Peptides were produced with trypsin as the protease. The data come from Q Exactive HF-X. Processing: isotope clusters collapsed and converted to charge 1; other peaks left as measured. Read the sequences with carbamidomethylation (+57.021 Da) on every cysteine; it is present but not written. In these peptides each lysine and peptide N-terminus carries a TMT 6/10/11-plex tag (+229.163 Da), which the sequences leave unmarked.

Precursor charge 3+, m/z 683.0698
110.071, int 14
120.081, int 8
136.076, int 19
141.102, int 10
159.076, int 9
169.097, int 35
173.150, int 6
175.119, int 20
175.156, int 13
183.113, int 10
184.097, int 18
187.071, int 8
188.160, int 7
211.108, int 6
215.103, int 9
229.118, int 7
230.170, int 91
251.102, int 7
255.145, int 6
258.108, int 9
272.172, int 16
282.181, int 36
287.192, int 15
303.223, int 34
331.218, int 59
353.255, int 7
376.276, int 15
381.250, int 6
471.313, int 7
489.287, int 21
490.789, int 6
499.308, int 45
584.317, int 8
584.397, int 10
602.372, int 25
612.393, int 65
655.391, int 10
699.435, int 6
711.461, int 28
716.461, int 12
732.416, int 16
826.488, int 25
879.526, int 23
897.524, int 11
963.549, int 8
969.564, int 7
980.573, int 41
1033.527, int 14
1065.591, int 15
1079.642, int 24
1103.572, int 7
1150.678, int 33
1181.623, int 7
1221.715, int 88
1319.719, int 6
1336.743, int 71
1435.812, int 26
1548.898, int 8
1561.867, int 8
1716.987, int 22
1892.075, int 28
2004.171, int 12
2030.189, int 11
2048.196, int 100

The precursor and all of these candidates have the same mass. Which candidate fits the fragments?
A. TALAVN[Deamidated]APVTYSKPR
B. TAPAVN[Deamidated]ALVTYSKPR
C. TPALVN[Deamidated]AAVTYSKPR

TPALVN[Deamidated]AAVTYSKPR (C).

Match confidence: 99%
Labelled peaks: y1+ at 175.119 | y2+ at 272.172 | y4+ at 716.461 | y5+ at 879.526 | y6+ at 980.573 | y6++ at 490.789 | y7+ at 1079.642 | y8+ at 1150.678 | y9+ at 1221.715 | y10+ at 1336.743 | y11+ at 1435.812 | y12+ at 1548.898 | y14+ at 1716.987 | b1+ at 331.218 | b3+ at 499.308 | b4+ at 612.393 | b5+ at 711.461 | b6+ at 826.488 | b7+ at 897.524 | y2-NH3+ at 255.145 | y4-NH3+ at 699.435 | y6-NH3+ at 963.549 | y10-NH3+ at 1319.719 | a1+ at 303.223 | a3+ at 471.313 | a4+ at 584.397 | internal PA-CO at 141.102 | internal N[Deamidated]A-CO at 159.076 | internal PA at 169.097 | internal N[Deamidated]A at 187.071 | internal VN[Deamidated] at 215.103 | internal YS at 251.102 | internal N[Deamidated]AA at 258.108 | internal PAL at 282.181 | internal PALV at 381.250 | immonium Y at 136.076 | tag ion at 230.170